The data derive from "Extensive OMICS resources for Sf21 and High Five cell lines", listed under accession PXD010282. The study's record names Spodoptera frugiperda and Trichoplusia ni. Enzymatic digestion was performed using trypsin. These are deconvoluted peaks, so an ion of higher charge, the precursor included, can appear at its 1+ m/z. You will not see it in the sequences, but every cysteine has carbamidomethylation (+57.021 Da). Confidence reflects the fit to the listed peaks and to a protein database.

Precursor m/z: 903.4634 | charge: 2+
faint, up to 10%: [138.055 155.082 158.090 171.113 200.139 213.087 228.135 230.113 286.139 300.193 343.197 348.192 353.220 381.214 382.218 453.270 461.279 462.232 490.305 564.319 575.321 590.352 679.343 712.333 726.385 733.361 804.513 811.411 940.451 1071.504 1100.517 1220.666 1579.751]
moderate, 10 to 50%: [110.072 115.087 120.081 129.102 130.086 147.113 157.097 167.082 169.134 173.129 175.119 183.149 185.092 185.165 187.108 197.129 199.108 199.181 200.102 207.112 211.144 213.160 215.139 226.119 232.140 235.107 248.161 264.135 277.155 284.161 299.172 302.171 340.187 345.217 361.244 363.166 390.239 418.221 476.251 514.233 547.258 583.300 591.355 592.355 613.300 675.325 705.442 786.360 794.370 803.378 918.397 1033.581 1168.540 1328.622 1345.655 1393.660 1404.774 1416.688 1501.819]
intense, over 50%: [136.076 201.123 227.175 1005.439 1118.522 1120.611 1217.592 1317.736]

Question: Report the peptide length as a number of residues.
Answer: Peptide length = 15 residues.

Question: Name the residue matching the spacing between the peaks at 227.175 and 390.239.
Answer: The peaks are 163.064 apart, matching tyrosine (Y) with residue mass 163.063.

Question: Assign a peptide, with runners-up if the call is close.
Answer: ILYAQVLSDQQEWGR
P(correct): 99%

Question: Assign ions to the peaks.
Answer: 175.119 [y1] | 232.140 [y2] | 418.221 [y3] | 547.258 [y4] | 675.325 [y5] | 803.378 [y6] | 1005.439 [y8] | 1118.522 [y9] | 1217.592 [y10] | 1345.655 [y11] | 1416.688 [y12] | 1579.751 [y13] | 227.175 [b2] | 390.239 [b3] | 461.279 [b4] | 158.090 [y1-NH3] | 786.360 [y6-NH3] | 1100.517 [y9-H2O] | 1328.622 [y11-NH3] | 199.181 [a2] | 299.172 [AQV internal] | 300.193 [VLS internal] | 348.192 [LYA internal] | 363.166 [YAQ internal] | 462.232 [YAQV internal] | 476.251 [LYAQ internal] | 136.076 [imm Y]

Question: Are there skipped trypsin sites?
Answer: No site was missed.

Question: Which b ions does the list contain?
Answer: b2, b3 and b4.

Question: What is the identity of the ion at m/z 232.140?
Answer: The peak at m/z 232.140 is assigned to y2, which represents the last 2 residues (GR), charge 1+.

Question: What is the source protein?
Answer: Mitochondrial import receptor subunit TOM70 (SFRICE005413.2, A0A2H1VZ49, Spodoptera frugiperda), residues 420 to 434.